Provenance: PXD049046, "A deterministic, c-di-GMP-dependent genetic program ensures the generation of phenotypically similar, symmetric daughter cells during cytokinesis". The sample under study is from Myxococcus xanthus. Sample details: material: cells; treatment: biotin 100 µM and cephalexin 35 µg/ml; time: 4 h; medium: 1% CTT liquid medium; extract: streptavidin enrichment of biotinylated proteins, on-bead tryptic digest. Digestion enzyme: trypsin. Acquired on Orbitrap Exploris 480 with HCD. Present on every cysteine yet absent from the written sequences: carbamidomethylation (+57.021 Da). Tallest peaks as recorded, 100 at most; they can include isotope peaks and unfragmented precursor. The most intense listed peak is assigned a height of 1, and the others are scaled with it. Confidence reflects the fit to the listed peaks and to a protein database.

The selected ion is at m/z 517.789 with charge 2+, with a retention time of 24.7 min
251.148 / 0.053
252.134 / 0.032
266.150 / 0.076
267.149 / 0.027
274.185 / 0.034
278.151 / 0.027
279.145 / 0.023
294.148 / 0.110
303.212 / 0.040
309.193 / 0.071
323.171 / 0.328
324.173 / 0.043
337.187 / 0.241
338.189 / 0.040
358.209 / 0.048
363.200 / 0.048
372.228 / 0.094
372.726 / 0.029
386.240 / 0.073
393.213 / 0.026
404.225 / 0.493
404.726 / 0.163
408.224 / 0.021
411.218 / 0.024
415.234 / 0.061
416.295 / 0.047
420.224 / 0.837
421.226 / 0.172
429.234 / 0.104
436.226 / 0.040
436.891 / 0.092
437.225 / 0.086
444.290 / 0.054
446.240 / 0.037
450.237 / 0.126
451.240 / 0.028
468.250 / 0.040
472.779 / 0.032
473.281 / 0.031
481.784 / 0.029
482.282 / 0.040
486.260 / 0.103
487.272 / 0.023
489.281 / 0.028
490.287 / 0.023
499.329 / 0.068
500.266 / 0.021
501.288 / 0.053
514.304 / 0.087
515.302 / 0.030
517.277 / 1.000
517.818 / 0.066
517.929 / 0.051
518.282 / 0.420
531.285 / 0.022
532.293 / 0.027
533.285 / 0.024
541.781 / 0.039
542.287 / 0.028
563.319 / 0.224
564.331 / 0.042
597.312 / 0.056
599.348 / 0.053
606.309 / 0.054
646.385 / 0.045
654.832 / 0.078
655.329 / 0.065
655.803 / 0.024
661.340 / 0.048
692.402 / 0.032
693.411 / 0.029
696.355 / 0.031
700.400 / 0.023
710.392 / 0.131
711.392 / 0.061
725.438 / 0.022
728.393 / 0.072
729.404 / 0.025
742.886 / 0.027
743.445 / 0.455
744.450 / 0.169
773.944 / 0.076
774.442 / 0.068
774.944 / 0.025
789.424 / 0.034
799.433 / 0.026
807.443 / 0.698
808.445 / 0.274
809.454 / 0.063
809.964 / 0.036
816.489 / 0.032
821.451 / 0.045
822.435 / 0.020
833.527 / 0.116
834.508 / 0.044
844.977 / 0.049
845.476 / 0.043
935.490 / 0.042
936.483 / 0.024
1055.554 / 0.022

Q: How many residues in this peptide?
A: The peptide is 9 residues long.

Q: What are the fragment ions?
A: y2 = 294.148, y7-CH4SO++ = 372.228, y7-CH4SO++ isotope = 372.726, y4-CH4SO = 386.240, y3 = 393.213, y7++ = 404.225, y7++ isotope = 404.726, PFIG internal = 415.234, y4 = 450.237, y4 isotope = 451.240, PFIGV internal = 514.304, PFIGV internal isotope = 515.302, y5 = 563.319, PFIGVM(ox) internal = 661.340, y6 = 710.392, y6 isotope = 711.392, y7-CH4SO = 743.445, y7-CH4SO isotope = 744.450, y7 = 807.443, y7 isotope = 808.445, y7 2nd isotope = 809.454

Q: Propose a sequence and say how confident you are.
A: NIPFIGVM(ox)K (prob. 0.99)

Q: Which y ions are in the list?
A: y2, y3, y4, y5, y6 and y7.